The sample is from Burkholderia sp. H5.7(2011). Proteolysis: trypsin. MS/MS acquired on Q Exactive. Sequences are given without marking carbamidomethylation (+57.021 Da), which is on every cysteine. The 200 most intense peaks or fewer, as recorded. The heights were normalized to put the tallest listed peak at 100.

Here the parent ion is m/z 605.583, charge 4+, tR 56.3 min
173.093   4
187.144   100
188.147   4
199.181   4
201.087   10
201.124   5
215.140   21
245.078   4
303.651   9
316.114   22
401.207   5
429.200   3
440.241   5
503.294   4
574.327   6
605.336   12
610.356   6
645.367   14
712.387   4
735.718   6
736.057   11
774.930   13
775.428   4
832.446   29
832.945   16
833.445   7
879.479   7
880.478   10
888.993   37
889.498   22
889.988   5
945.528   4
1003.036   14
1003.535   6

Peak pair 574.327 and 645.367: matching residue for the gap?
The spacing of 71.040 matches alanine (A), whose residue mass is 71.037.

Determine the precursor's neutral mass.
Take the m/z, subtract 1.00728, multiply what remains by 4, and you get 2418.303 Da.

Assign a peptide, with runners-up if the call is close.
TIAEDILDTLDRIAPHAAALGSR
Reliability: very strong

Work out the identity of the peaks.
503.29: y5; 574.33: y6; 645.37: y7; 879.48: y9; 440.24: y9^2; 610.36: y12^2; 774.93: y15^2; 832.45: y16^2; 888.99: y17^2; 945.53: y18^2; 1003.04: y19^2; 735.72: y21^3; 215.14: b2; 880.48: y17-NH3^2; 187.14: a2; 173.09: AE-CO internal; 201.09: AE internal; 245.08: ED internal; 316.11: AED internal; 429.20: IAED internal; 188.15: a2 iso1; 736.06: y21^3 iso1; 775.43: y15^2 iso1; 832.95: y16^2 iso1; 833.45: y16^2 iso2; 889.50: y17^2 iso1; 1003.54: y19^2 iso1

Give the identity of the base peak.
The signal at m/z 187.144 corresponds to a2, namely the first 2 residues (TI), charge 1+, minus CO.

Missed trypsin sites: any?
n = 1; after R12.

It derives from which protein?
Putative glutamate--cysteine ligase 2 (ybdK, A0AA89CMV3, Burkholderia cepacia), residues 306 to 328; the same sequence is also encoded elsewhere (other genes: 5).

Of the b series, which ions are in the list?
b2.